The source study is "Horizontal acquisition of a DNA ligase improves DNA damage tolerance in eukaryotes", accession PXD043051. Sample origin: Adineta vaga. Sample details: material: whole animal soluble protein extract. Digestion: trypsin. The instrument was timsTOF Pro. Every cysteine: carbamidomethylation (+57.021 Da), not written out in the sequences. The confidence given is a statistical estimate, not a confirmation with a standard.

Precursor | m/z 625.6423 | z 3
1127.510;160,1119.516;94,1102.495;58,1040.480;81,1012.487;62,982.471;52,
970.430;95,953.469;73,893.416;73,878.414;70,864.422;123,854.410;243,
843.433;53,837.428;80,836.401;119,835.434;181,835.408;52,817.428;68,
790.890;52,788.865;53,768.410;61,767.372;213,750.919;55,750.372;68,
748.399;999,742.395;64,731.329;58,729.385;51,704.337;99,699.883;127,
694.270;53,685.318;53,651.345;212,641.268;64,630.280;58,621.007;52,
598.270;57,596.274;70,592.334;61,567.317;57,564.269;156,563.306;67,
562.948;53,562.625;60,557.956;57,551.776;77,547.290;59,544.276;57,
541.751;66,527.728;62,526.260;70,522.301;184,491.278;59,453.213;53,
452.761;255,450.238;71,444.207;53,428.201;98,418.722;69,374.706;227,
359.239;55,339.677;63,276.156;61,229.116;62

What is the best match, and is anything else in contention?
KYTGPYGSWSPEYLAR
Confidence in the match: confident, 99%

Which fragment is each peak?
359.239	y3
374.706	y6++
450.238	b4
522.301	y4
547.290	b5
564.269	b10++
651.345	y5
704.337	y12-H2O++
748.399	y6
767.372	b7
817.428	y7-H2O
835.434	y7
836.401	b8-H2O
854.410	b8
1012.487	a9
1040.480	b9
1127.510	b10